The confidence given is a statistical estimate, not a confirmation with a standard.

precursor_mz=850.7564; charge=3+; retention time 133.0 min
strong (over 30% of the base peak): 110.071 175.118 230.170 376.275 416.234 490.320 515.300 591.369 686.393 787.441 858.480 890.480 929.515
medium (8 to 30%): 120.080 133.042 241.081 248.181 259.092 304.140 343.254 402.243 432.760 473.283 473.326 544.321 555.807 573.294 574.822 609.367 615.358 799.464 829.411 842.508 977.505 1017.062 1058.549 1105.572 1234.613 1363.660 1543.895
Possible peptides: {"(+229.16)-LFTPSDSQEEEEAATAAAAGGLR": "99%"}
Formula: C105[13C]4H173N28[15N]O41 | Share of listed intensity explained: 62% | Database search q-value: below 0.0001 | Protein: RAB11 family interacting protein 5 (RAB11FIP5, A0ABI7XL84) | Measured neutral mass: 2549.247 Da | Order not shown by the fragments: P4-D6, G20-L22
Peak annotations:
120.08,Imm-F
175.12,y1
230.17,whole tag
241.08,int. EE-H2O
259.09,int. EE
343.25,b1
402.24,y4
473.28,y5
490.32,b2
544.32,y6
591.37,b3
615.36,y7
686.39,y8
787.44,y9
858.48,y10
890.48,b6
929.52,y11
977.51,b7
1058.55,y12
1105.57,b8
1234.61,b9
1363.66,b10

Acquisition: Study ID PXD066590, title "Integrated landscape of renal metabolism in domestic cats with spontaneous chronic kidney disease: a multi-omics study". Derived from Felis catus. Conditions of this sample: material: kidney cortex. Digest: trypsin. Run on Orbitrap Fusion Lumos.